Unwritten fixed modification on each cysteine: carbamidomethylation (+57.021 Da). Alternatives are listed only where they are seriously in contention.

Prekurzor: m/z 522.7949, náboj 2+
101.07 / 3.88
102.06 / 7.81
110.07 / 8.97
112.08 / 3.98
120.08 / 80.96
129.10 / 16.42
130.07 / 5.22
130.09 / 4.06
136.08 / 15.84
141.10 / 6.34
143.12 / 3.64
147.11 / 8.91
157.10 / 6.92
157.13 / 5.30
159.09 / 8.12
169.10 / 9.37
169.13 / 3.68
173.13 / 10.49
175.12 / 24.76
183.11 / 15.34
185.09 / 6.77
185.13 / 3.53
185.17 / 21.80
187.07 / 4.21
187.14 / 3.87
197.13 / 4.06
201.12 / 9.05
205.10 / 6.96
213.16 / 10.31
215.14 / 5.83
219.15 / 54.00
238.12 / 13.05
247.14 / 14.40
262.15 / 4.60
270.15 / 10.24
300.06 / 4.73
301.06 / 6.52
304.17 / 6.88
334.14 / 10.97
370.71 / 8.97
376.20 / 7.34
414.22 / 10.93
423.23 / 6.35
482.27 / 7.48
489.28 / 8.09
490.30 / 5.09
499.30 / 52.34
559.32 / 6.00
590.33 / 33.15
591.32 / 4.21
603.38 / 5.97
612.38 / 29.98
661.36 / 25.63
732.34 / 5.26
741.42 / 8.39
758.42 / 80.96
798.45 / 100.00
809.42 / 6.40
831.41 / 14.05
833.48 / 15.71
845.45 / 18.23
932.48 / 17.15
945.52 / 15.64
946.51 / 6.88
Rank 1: VFGELPVQR, probability 0.99
Modified residues: none | Calculated monoisotopic mass: 1043.5764 Da | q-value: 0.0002 | Observed mass: 1043.575 Da | Order taken from the database: P6-Q8
Fragment annotation:
101.07 imm(Q)
102.06 imm(E)
120.08 imm(F)
169.13 internal PV-CO
175.12 y1
187.07 internal GE
197.13 internal PV
205.10 internal FG
219.15 a2
247.14 b2
304.17 b3
334.14 internal FGE
482.27 y4-NH3
499.30 y4
612.38 y5
741.42 y6
798.45 y7
945.52 y8

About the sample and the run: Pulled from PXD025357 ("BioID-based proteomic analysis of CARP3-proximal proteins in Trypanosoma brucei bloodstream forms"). The sample analysed here came from Trypanosoma brucei. Sample conditions: material: cells; time: bloodstream form. The protease here was trypsin. The instrument in this experiment was Q Exactive. Where isotope peaks gave a fragment's charge, it was converted to its singly charged m/z.